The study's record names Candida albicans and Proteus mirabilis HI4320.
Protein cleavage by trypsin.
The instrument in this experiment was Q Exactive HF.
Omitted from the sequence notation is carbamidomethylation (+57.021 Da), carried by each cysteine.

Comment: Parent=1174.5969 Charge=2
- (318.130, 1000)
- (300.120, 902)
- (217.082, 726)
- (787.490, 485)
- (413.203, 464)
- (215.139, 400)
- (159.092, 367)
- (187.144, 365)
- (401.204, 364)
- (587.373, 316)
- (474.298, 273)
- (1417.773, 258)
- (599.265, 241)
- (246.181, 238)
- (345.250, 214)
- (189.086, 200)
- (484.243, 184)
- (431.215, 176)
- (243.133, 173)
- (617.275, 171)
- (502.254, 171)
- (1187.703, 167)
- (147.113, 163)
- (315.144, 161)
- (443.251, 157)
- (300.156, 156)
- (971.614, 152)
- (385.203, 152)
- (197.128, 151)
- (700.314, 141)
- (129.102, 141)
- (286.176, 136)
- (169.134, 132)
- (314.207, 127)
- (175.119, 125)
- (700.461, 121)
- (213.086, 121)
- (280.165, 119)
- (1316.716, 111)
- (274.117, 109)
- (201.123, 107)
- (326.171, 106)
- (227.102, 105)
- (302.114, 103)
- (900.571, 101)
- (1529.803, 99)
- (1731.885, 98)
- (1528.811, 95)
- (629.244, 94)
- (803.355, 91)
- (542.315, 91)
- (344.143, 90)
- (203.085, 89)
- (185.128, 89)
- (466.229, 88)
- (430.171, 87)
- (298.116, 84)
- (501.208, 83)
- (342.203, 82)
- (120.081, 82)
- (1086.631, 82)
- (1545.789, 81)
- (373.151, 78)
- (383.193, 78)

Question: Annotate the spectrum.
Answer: 318.130 -> b3; 300.120 -> b3-18; 217.082 -> b2; 787.490 -> y7; 413.203 -> b4-18; 215.139 -> int TL; 159.092 -> immonium W; 187.144 -> int TL-28; 401.204 -> int TLAD; 587.373 -> y5; 474.298 -> y4; 1417.773 -> y13; 599.265 -> b6-18; 246.181 -> y2; 345.250 -> y3; 189.086 -> a2; 484.243 -> b5-18; 431.215 -> b4; 243.133 -> int LE; 617.275 -> b6; 502.254 -> b5; 1187.703 -> y11; 147.113 -> y1; 315.144 -> int WQ; 443.251 -> int SLLE; 300.156 -> int LAD; 971.614 -> y9; 197.128 -> int TL-18; 129.102 -> y1-18; 286.176 -> int TLA; 314.207 -> int ISL; 700.461 -> y6; 1316.716 -> y12; 274.117 -> int DW-28; 201.123 -> int IS; 302.114 -> int DW; 900.571 -> y8; 1529.803 -> y14-17+i; 1731.885 -> y15; 1528.811 -> y14-17; 803.355 -> b7; 185.128 -> int LA; 430.171 -> int DWQ; 501.208 -> int ADWQ; 342.203 -> int LEV; 1086.631 -> y10; 373.151 -> int ADW

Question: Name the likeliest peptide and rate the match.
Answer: SETLADWQTETDAISLLEVVK [confident, 99%]

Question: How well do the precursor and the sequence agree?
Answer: The expected m/z is 1174.5970, making the error -0.1 ppm.

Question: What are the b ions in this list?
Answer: b2, b3, b4, b5, b6 and b7.

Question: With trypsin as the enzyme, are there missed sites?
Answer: Zero missed sites.